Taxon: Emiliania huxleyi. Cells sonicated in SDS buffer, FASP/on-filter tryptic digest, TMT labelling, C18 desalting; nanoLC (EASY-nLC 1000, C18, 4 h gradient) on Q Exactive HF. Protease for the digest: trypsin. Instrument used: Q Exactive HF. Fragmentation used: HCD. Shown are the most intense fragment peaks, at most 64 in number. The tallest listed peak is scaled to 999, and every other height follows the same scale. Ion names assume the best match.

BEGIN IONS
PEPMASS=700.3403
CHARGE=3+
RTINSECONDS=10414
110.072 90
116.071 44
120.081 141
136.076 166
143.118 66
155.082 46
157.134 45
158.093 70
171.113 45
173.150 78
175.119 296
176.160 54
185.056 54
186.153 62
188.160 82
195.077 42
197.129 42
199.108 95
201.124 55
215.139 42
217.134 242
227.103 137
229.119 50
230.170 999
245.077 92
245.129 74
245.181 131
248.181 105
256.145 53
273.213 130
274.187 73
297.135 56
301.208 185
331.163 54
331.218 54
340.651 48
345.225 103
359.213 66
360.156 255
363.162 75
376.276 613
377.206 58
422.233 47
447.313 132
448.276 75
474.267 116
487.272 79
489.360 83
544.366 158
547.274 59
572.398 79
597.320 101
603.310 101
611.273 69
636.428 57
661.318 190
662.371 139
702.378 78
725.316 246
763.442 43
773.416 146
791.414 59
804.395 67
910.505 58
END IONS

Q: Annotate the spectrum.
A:
y1+ +R 175.119
y2+ +V 274.187
y3+ +A 345.225
y4+ +E 474.267
y5+ +E 603.310
y6+ +V 702.378
y7+ +A 773.416
b1+ +[TMT6plex]-M[Oxidation] 377.206
b3+ +SM[Oxidation] 611.273
b4+ +N 725.316
y1-NH3+ 158.093
b3-CH4SO+ 547.274
b4-CH4SO+ 661.318
internal-PFD 360.156
imm. F 120.081
whole tag 230.170

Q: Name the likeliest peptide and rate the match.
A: [TMT6plex]-M[Oxidation]SM[Oxidation]NPFDEIAVEEAVR
Probability correct: 0.99